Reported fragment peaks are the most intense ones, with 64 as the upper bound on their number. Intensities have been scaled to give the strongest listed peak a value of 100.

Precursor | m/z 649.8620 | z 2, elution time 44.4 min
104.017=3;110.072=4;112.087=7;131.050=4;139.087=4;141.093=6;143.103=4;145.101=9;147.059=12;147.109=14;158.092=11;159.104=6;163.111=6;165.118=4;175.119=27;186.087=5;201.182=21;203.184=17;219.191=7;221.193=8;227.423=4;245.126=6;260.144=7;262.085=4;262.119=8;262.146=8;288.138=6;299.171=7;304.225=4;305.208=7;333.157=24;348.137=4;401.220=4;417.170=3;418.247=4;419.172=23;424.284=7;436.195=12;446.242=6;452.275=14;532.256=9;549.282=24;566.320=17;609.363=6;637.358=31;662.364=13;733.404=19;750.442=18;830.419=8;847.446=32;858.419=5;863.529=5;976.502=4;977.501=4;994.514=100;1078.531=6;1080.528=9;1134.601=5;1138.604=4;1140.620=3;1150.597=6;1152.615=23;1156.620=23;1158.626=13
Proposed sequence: [iTRAQ8plex]-FNAILC[Propionamide]SR
P(correct): 0.90
Monoisotopic mass: 1297.7119 Da | Share of listed intensity explained: 42% | Cleavages seen: 7 of 7 | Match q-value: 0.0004
Fragment assignments:
104.017=3 none;110.072=4 none;112.087=7 immonium R-NH3;131.050=4 none;139.087=4 none;141.093=6 none;143.103=4 none;145.101=9 none;147.059=12 none;147.109=14 none;158.092=11 y1-NH3;159.104=6 none;163.111=6 none;165.118=4 none;175.119=27 y1;186.087=5 none;201.182=21 none;203.184=17 none;219.191=7 none;221.193=8 none;227.423=4 none;245.126=6 y2-NH3;260.144=7 none;262.085=4 none;262.119=8 none;262.146=8 y2;288.138=6 none;299.171=7 internal NAI;304.225=4 none;305.208=7 none;333.157=24 none;348.137=4 none;401.220=4 internal ILC[Propionamide];417.170=3 none;418.247=4 none;419.172=23 y3-NH3;424.284=7 a1;436.195=12 y3;446.242=6 none;452.275=14 b1;532.256=9 y4-NH3;549.282=24 y4;566.320=17 b2;609.363=6 a3;637.358=31 b3;662.364=13 y5;733.404=19 y6;750.442=18 b4;830.419=8 y7-NH3;847.446=32 y7;858.419=5 none;863.529=5 b5;976.502=4 none;977.501=4 none;994.514=100 none;1078.531=6 none;1080.528=9 none;1134.601=5 none;1138.604=4 none;1140.620=3 none;1150.597=6 none;1152.615=23 none;1156.620=23 none;1158.626=13 none

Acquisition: Material from Capra hircus was analysed. Experimental condition: strain: Anhui white goat; material: ovary; itraq mix: prepubertal and pubertal ovaries. For digestion, trypsin was used. The instrument was Q Exactive HF.